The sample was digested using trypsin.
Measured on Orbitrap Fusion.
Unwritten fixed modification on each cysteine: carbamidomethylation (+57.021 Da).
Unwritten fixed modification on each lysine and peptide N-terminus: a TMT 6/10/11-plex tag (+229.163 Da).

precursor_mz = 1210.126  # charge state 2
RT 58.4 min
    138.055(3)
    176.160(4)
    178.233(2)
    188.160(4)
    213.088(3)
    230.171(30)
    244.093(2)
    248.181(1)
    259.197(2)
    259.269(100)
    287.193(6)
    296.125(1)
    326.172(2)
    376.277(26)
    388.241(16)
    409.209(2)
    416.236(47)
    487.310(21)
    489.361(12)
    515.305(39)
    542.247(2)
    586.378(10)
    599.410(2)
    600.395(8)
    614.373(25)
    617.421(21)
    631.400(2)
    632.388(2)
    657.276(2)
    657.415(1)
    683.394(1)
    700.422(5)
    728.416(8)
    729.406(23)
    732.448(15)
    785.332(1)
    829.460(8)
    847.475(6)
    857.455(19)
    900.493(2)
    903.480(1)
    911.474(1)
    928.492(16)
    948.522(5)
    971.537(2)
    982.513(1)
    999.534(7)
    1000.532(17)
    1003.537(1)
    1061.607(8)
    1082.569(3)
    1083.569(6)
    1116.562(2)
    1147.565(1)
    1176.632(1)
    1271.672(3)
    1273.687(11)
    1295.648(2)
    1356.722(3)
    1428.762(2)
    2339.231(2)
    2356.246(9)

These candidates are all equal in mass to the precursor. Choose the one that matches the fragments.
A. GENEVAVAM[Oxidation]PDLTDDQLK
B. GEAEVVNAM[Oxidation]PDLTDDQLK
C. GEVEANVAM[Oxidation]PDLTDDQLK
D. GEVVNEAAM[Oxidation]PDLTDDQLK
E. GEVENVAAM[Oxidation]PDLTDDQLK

Which one? D, GEVVNEAAM[Oxidation]PDLTDDQLK. Matching the b and y ions to the spectrum gives 13 for A, 13 for B, 14 for C, 17 for D and 15 for E.

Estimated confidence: 0.99
Labelled peaks: 376.277 (y1) | 489.361 (y2) | 617.421 (y3) | 732.448 (y4) | 847.475 (y5) | 948.522 (y6) | 1061.607 (y7) | 1176.632 (y8) | 1273.687 (y9) | 287.193 (b1) | 416.236 (b2) | 515.305 (b3) | 614.373 (b4) | 728.416 (b5) | 857.455 (b6) | 928.492 (b7) | 999.534 (b8) | 599.410 (y3-H2O) | 600.395 (y3-NH3) | 829.460 (y5-H2O) | 1356.722 (y10-CH4SO) | 911.474 (b7-NH3) | 982.513 (b8-NH3) | 1082.569 (b9-CH4SO) | 259.197 (a1) | 388.241 (a2) | 487.310 (a3) | 586.378 (a4) | 700.422 (a5) | 971.537 (a8) | 213.088 (int PD) | 244.093 (int NE) | 326.172 (int PDL) | 542.247 (int PDLTD) | 657.276 (int PDLTDD) | 230.171 (tag ion)